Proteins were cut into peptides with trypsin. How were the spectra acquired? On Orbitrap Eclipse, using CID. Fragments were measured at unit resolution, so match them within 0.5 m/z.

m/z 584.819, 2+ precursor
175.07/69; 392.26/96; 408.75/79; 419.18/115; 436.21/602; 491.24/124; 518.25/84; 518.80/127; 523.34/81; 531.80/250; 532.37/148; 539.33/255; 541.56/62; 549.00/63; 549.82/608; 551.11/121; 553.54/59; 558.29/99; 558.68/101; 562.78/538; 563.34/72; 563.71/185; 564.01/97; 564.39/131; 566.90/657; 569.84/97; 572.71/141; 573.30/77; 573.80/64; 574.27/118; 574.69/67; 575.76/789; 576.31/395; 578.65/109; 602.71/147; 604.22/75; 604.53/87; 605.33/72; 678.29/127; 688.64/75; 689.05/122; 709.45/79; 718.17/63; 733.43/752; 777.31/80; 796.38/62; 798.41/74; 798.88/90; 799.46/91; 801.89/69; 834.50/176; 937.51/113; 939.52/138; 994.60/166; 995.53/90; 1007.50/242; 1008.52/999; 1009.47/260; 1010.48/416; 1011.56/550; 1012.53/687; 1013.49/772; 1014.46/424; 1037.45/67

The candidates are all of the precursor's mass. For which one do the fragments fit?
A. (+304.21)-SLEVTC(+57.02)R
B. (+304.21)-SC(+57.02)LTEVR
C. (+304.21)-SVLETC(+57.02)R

C fits best. Matched fragment ions of the b and y series: 7 for A, 4 for B and 10 for C.

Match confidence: confident, 98%
Labelled peaks: y1 175.07; y3 436.21; y5 678.29; y6 777.31; b1 392.26; b2 491.24; b3 604.53; b4 733.43; b5 834.50; b6 994.60; y3-NH3 419.18; precursor-H2O 2+ 575.76; b6 M+1 995.53